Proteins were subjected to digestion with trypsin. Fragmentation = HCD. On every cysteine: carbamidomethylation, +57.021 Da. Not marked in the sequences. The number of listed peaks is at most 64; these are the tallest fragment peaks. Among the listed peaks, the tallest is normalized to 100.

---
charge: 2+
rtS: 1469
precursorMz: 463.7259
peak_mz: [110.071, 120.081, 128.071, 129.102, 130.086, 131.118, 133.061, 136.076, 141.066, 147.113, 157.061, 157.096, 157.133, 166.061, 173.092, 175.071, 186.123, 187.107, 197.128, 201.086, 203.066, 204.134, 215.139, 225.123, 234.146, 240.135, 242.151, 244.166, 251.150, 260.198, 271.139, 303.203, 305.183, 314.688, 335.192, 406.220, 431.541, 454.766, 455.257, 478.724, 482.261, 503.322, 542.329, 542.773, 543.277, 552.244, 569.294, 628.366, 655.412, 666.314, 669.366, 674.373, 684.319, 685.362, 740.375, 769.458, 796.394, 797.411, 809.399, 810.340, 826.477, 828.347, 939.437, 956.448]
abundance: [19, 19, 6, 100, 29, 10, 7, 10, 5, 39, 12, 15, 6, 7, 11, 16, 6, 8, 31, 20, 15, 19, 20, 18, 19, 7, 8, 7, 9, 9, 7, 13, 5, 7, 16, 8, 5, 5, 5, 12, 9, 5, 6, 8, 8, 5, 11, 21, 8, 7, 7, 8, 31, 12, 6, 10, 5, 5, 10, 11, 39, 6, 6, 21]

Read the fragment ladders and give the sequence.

A neutral mass of 925.437 Da follows from the precursor at m/z 463.7259 with charge 2+.

With water plus a proton (19.018) as the starting point, the y ladder from the C-terminus reads:
y1 147.113: +128.095 = K
y2 234.146: +87.033 = S
y3 335.192: +101.046 = T
y4 482.261: +147.069 = F
y5 569.294: +87.033 = S
y6 684.319: +115.025 = D
y7 797.411: +113.092 = L/I
Step from the last y ion to MH+: 129.03 = E

Assigned peptide ELDSFTSK, theoretical mass 925.439 Da. Telling L from I takes more than these masses.

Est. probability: 0.99
Fragment annotation:
immonium F 120.081
y1-H2O 129.102
y1-NH3 130.086
y1 147.113
a2 215.139
b2-H2O 225.123
y2 234.146
y3 335.192
y4 482.261
y5 569.294
y6-H2O 666.314
y6 684.319
y7 797.411